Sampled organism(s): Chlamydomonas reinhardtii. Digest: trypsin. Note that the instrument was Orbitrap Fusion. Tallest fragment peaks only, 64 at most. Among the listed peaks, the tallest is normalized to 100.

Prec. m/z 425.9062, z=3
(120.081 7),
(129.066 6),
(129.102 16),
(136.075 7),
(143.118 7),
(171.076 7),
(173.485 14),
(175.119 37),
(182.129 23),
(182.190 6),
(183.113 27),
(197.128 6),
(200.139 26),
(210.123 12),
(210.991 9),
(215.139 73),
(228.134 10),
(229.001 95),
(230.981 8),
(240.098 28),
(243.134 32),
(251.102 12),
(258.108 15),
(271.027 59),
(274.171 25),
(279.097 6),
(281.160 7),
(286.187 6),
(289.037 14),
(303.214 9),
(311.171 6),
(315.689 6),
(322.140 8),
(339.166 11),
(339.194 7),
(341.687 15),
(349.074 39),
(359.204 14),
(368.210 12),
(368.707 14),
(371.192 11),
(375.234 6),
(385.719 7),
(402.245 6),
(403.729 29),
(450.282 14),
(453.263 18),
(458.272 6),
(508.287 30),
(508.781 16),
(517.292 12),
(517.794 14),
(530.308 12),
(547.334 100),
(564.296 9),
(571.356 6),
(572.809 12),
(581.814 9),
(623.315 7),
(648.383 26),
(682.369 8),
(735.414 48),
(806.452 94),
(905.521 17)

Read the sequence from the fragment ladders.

Given a precursor m/z of 425.9062 and a charge of 3+, the neutral mass equals 1274.697 Da.

y series, reading in from the C-terminus, initial value water plus a proton (19.018):
y1 175.119: +156.101 = R
y2 303.214: +128.095 = K
y3 450.282: +147.068 = F
y4 547.334: +97.052 = P
y5 648.383: +101.049 = T
y6 735.414: +87.031 = S
y7 806.452: +71.038 = A
y8 905.521: +99.069 = V
From the last y ion up to MH+: 370.18 = a stretch that the mass alone does not identify

Reading the b ions from the N-terminus, with a proton (1.007) as the start:
b2 243.134: +242.127 = a gap that may be E + L/I, or K + N (this step gives no order)
b3 371.192: +128.058 = Q

So far the sequence reads <gap 242.127>QVASTPFKR, with masses in place of the unread parts.

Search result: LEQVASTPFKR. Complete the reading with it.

242.127: LE, 242.127 by calculation
Its calculated mass is 1274.698 Da, and the precursor gives 1274.697.

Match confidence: confident
Annotated peaks:
120.08	imm(F)
175.12	y1
200.14	int QV-28
215.14	a2
228.13	int QV
240.10	int EQ-18
243.13	b2
258.11	int EQ
274.17	y4(2+)
286.19	y2-17
303.21	y2
315.69	y5-18(2+)
359.20	y6-18(2+)
368.21	y6(2+)
371.19	b3
403.73	y7(2+)
450.28	y3
453.26	y8(2+)
508.29	y9-18(2+)
508.78	y9-17(2+)
517.29	y9(2+)
517.79	y9(2+) 13C
530.31	y4-17
547.33	y4
572.81	y10-18(2+)
581.81	y10(2+)
648.38	y5
735.41	y6
806.45	y7
905.52	y8